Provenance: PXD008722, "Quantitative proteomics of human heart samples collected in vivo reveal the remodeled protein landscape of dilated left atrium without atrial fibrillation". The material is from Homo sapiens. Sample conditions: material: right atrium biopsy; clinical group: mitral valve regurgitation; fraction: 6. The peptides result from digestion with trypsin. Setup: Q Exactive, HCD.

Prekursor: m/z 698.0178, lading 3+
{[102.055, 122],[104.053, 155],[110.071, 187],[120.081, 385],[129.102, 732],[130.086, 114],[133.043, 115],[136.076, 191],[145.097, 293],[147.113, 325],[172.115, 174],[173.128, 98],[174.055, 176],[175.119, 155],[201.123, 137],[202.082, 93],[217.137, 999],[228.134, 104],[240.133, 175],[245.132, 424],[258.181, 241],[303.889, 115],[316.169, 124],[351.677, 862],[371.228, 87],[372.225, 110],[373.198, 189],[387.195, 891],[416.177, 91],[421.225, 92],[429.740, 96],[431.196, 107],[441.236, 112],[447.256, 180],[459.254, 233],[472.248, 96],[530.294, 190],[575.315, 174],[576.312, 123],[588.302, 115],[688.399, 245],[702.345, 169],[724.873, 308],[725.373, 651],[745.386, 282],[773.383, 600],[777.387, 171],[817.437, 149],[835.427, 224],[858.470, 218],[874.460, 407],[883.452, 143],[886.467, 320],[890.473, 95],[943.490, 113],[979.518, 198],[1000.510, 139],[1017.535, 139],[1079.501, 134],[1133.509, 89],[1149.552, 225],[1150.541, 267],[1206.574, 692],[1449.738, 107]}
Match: FRHFNALGGW[Dioxidation]GELQNSVK
Est. probability: 90%
PTMs: dioxidation on W10
Error: +1.4 ppm
Cleavages seen: 13 of 17
Source protein: Leukotriene A-4 hydrolase (LTA4H, P09960)
Residues: 338-355
Organism: Homo sapiens
Order not fixed by the main ion series: F1-H3, N15-V17
What each peak is: 102.06 [immonium E] | 110.07 [immonium H] | 120.08 [immonium F] | 129.10 [y1-18] | 130.09 [y1-17] | 147.11 [y1] | 202.08 [internal NS] | 228.13 [internal LGG] | 351.68 [b5^2] | 387.20 [b6^2] | 441.24 [b3] | 447.26 [y4] | 472.25 [b8^2] | 575.32 [y5] | 588.30 [b4] | 688.40 [y6] | 702.35 [b5] | 745.39 [a6] | 773.38 [b6] | 817.44 [y7] | 858.47 [a7] | 874.46 [y8] | 886.47 [b7] | 943.49 [b8] | 1000.51 [b9] | 1149.55 [y10] | 1206.57 [y11]